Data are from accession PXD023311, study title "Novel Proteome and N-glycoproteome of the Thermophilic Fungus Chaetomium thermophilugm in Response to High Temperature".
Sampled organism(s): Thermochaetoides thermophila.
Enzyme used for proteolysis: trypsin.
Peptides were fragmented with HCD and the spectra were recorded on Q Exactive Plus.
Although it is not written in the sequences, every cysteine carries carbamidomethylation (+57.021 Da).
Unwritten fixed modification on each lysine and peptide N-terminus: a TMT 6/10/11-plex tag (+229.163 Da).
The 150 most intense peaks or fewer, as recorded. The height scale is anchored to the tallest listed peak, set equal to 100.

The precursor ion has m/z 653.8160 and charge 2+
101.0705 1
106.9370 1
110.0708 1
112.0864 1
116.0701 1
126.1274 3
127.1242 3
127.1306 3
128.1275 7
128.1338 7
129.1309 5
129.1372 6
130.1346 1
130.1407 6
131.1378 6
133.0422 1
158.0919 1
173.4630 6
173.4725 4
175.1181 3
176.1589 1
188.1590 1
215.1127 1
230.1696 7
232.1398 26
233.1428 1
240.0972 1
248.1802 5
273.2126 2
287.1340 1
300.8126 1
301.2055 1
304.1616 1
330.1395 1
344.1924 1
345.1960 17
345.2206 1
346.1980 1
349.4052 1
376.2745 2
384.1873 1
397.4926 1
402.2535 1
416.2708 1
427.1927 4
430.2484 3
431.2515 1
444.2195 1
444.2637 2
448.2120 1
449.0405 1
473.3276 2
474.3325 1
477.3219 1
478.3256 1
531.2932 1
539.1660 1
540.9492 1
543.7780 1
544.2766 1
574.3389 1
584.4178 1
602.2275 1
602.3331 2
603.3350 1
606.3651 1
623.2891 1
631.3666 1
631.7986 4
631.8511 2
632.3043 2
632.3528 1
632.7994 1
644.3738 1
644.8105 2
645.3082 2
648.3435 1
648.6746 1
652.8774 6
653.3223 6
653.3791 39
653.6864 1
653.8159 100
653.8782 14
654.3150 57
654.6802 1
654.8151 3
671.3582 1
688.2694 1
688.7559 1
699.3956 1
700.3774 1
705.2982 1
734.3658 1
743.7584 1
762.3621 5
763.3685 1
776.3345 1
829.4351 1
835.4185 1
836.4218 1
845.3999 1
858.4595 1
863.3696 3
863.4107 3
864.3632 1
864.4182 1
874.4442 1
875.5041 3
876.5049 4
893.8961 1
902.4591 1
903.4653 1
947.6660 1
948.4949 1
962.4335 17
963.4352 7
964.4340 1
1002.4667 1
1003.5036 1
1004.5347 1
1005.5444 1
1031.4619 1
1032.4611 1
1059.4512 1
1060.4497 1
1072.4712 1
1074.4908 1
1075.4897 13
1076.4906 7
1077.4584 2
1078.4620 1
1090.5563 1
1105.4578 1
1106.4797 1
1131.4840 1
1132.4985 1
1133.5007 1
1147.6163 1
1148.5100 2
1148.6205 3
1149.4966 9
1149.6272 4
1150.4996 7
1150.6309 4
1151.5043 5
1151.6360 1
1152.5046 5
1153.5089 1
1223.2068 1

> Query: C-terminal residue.
Arginine (R)

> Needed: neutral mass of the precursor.
First m/z − 1.00728, then × 2: 1305.617 Da.

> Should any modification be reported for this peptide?
No, nothing to report.

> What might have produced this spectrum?
DVSACTPDGR 99%

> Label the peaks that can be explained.
- 175.1181: y1+
- 232.1398: y2+
- 444.2195: y4+
- 705.2982: y6+
- 776.3345: y7+
- 863.3696: y8+
- 962.4335: y9+
- 345.1960: b1+
- 444.2637: b2+
- 531.2932: b3+
- 602.3331: b4+
- 762.3621: b5+
- 863.4107: b6+
- 1075.4897: b8+
- 158.0919: y1-NH3+
- 215.1127: y2-NH3+
- 330.1395: y3-NH3+
- 427.1927: y4-NH3+
- 688.2694: y6-NH3+
- 845.3999: b6-H2O+
- 416.2708: a2+
- 574.3389: a4+
- 734.3658: a5+
- 835.4185: a6+
- 644.8105: precursor-H2O++
- 645.3082: precursor-NH3++
- 653.8159: precursor++
- 112.0864: Imm-R-NH3
- 133.0422: Imm-C(cam)
- 230.1696: cleaved tag
- 126.1274: reporter
- 127.1242: reporter
- 127.1306: reporter
- 128.1275: reporter
- 128.1338: reporter
- 129.1309: reporter
- 129.1372: reporter
- 130.1346: reporter
- 130.1407: reporter
- 131.1378: reporter
- 233.1428: y2+ isotope
- 346.1980: b1+ isotope
- 603.3350: b4+ isotope
- 654.3150: precursor++ isotope
- 654.8151: precursor++ 2nd isotope
- 763.3685: b5+ isotope
- 836.4218: a6+ isotope
- 864.4182: b6+ isotope
- 963.4352: y9+ isotope
- 964.4340: y9+ 2nd isotope
- 1076.4906: b8+ isotope

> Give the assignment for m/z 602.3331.
That peak, m/z 602.3331, is b4+: the first 4 residues (DVSA), charge 1+.

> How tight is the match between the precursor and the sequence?
Compared with the calculated m/z (653.8166), the error amounts to -0.9 ppm.

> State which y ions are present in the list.
y1, y2, y4, y6, y7, y8 and y9.